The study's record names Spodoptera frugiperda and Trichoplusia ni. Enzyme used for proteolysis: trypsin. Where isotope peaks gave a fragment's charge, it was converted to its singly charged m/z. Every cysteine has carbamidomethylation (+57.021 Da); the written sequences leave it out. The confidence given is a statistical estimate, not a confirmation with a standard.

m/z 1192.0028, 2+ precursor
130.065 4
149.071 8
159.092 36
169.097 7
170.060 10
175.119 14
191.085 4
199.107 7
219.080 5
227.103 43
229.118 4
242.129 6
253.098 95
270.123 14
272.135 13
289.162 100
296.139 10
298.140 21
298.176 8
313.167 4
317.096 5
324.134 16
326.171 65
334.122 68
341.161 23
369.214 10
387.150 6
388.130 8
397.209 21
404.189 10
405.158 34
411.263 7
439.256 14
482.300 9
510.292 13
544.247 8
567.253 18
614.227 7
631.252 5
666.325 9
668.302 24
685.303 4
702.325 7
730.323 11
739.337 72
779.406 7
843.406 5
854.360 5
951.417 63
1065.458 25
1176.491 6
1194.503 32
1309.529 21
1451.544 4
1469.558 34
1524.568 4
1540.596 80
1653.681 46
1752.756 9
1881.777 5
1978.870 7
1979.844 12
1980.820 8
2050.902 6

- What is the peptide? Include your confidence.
  WM[Oxidation]APEVIACDENPDATYDNR
Match confidence: 98%

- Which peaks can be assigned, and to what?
  175.119 (y1) | 289.162 (y2) | 404.189 (y3) | 567.253 (y4) | 668.302 (y5) | 739.337 (y6) | 854.360 (y7) | 951.417 (y8) | 1065.458 (y9) | 1194.503 (y10) | 1309.529 (y11) | 1469.558 (y12) | 1540.596 (y13) | 1653.681 (y14) | 1752.756 (y15) | 1881.777 (y16) | 334.122 (b2) | 405.158 (b3) | 631.252 (b5) | 730.323 (b6) | 843.406 (b7) | 272.135 (y2-NH3) | 1176.491 (y10-H2O) | 1451.544 (y12-H2O) | 270.123 (b2-CH4SO) | 341.161 (b3-CH4SO) | 387.150 (b3-H2O) | 666.325 (b6-CH4SO) | 779.406 (b7-CH4SO) | 702.325 (a6) | 169.097 (int AP) | 191.085 (int M[Oxidation]A-CO) | 199.107 (int PE-CO) | 219.080 (int M[Oxidation]A) | 227.103 (int PE) | 229.118 (int EV) | 298.140 (int APE) | 326.171 (int PEV) | 397.209 (int APEV) | 439.256 (int PEVI) | 510.292 (int PEVIA) | 159.092 (imm(W))

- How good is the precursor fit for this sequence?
  Error in ppm: +0.7 (calculated m/z 1192.0019).

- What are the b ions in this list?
  b2, b3, b5, b6 and b7.

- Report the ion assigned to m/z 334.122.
  The signal at m/z 334.122 corresponds to b2, namely the first 2 residues (WM), charge 1+.

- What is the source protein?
  non-specific serine/threonine protein kinase (LOC118262253, A0A9R0DU80, Spodoptera frugiperda), residues 197 to 216 (other genes whose proteins hold it: 2).